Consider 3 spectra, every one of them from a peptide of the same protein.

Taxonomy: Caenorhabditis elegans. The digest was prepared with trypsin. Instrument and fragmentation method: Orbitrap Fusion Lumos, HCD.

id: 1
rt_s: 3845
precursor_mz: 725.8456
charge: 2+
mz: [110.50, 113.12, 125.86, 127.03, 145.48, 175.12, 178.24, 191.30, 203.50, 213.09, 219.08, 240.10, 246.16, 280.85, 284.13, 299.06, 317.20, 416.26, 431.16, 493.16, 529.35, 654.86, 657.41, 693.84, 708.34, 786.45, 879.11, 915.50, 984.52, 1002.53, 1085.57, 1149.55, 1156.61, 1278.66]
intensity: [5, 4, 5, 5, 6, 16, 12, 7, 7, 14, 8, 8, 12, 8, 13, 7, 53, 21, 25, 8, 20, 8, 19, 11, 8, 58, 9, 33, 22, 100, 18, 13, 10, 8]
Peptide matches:
1. ETAM[Oxidation]SEEQLVAAR (0.99)
Ion assignments: 175.12 (y1), 246.16 (y2), 317.20 (y3), 416.26 (y4), 529.35 (y5), 657.41 (y6), 786.45 (y7), 915.50 (y8), 1002.53 (y9), 984.52 (y9-H2O), 1085.57 (y10-CH4SO), 1156.61 (y11-CH4SO), 213.09 (b2-H2O), 284.13 (b3-H2O), 431.16 (b4-H2O), 219.08 (int. AM[Oxidation]), 493.16 (int. M[Oxidation]SEE)

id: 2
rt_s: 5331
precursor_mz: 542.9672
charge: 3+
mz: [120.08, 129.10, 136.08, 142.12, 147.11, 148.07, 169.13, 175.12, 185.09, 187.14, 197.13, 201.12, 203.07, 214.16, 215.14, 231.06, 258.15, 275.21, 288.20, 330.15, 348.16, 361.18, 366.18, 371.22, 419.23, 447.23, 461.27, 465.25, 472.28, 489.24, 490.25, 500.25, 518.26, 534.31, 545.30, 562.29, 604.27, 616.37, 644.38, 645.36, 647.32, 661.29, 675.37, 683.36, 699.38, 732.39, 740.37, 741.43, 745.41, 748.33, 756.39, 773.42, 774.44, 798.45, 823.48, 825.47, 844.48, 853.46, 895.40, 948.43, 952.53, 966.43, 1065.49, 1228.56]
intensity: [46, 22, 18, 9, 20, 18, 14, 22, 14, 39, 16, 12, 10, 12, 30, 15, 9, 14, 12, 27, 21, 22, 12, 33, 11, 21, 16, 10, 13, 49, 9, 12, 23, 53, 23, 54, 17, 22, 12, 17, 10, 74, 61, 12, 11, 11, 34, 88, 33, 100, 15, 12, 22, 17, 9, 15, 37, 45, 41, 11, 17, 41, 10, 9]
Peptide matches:
1. VEHVAFGLVLGDDKK (0.99)
Ion assignments: 147.11 (y1), 275.21 (y2), 562.29 (y5), 675.37 (y6), 774.44 (y7), 366.18 (b3), 465.25 (b4), 683.36 (b6), 740.37 (b7), 853.46 (b8), 952.53 (b9), 129.10 (y1-H2O), 732.39 (b14-NH3 2+), 201.12 (a2), 825.47 (a8), 120.08 (imm F)
Further peaks fit a co-eluting peptide: ITPSYVAFSGDQGER, charge 3, m/z 542.93; its peaks: 175.12 (y1), 215.14 (b2), 361.18 (y3), 489.24 (y4), 604.27 (y5), 661.29 (y6), 748.33 (y7), 895.40 (y8), 966.43 (y9)

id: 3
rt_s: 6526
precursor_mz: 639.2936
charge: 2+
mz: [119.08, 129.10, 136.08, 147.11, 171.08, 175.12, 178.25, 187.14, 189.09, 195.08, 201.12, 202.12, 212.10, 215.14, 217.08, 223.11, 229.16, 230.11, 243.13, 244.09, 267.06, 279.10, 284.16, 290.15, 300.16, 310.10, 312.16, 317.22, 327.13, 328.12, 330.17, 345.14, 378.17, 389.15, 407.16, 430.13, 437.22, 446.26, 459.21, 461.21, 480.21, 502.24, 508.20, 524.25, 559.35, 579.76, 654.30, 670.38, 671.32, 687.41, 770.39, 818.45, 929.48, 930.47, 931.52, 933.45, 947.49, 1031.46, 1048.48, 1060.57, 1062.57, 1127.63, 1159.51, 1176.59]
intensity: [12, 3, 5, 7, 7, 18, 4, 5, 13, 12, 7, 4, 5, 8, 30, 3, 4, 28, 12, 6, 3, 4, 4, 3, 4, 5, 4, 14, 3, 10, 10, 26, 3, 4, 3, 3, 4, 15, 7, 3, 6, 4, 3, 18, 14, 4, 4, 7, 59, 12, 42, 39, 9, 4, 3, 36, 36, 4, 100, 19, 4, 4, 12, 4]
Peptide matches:
1. TQDYVFSFDR (0.99)
Ion assignments: 175.12 (y1), 290.15 (y2), 437.22 (y3), 524.25 (y4), 671.32 (y5), 770.39 (y6), 933.45 (y7), 1048.48 (y8), 230.11 (b2), 345.14 (b3), 508.20 (b4), 1031.46 (y8-NH3), 1159.51 (y9-NH3), 579.76 (y9-H2O 2+), 212.10 (b2-H2O), 327.13 (b3-H2O), 328.12 (b3-NH3), 202.12 (a2), 480.21 (a4), 244.09 (int. QD), 279.10 (int. DY), 378.17 (int. DYV), 407.16 (int. QDY), 136.08 (imm Y)
Further peaks fit a co-eluting peptide: TDLEMQIEGLK, charge 2, m/z 638.83; its peaks: 147.11 (y1), 217.08 (b2), 317.22 (y3), 330.17 (b3), 446.26 (y4), 459.21 (b4), 559.35 (y5), 687.41 (y6), 818.45 (y7), 947.49 (y8), 1060.57 (y9)

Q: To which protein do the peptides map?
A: Probable arginine--tRNA ligase, cytoplasmic (rars-1, Q19825).

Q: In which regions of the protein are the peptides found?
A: VEHVAFGLVLGDDKK (490-504), ETAMSEEQLVAAR (537-549), TQDYVFSFDR (567-576).

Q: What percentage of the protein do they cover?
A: 38 of 713 amino acid residues (5%).